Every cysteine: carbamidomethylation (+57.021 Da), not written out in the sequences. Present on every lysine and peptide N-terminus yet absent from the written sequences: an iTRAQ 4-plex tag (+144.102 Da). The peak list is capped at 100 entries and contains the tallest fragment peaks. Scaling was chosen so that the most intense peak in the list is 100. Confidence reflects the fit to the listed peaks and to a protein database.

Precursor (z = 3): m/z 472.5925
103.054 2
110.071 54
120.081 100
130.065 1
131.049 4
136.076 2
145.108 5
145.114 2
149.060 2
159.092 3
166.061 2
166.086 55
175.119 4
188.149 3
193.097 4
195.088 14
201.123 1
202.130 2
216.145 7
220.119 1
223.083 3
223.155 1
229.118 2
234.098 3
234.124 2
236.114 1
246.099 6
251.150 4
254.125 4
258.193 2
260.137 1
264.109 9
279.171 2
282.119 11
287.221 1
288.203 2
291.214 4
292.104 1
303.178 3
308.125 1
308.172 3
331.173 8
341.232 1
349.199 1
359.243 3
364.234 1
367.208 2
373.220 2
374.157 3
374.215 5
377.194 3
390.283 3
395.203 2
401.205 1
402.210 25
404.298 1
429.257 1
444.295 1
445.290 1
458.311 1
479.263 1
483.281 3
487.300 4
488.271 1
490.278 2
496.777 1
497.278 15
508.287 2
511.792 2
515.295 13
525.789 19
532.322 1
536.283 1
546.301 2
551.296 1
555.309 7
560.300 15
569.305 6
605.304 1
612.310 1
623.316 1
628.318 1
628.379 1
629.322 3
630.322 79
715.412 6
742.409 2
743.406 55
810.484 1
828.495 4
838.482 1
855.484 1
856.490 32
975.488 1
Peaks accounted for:
110.071,imm H
120.081,imm F
145.108,intact tag
166.086,y1+
195.088,internal HG
201.123,internal SL
202.130,b1+
223.155,internal LH-CO
229.118,internal LD
251.150,internal LH
264.109,internal HGS-H2O
279.171,y2+
282.119,internal HGS
303.178,a2+
308.172,internal LHG
331.173,b2+
364.234,internal LLH
374.215,a3+
395.203,internal LHGS
402.210,b3+
479.263,internal DLLH
487.300,a4+
488.271,b8-H2O++
497.278,b8++
515.295,b4+
525.789,b9++
560.300,b10-H2O++
569.305,b10++
612.310,b5-H2O+
630.322,b5+
715.412,a6+
743.406,b6+
828.495,a7+
838.482,b7-H2O+
856.490,b7+
ID: GEALDLLHGSLF
Confidence: 99%
Not ruled out: -
Formula: C62[13C]3H102N15[15N]O19
Precursor mass error: -1.5 ppm
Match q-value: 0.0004
Protein match: L-lactate dehydrogenase C chain (Ldhc, P00342)
Residues: 60-71
Protein's organism: Mus musculus
Cleavage: one end was not made by the enzyme
Order taken from the database: none

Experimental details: Source organism: Mus musculus. Sample conditions: material: sperm; itraq mix: Cmtm4 knockout and wild type. Proteins were subjected to digestion with trypsin. The instrument used was Q Exactive.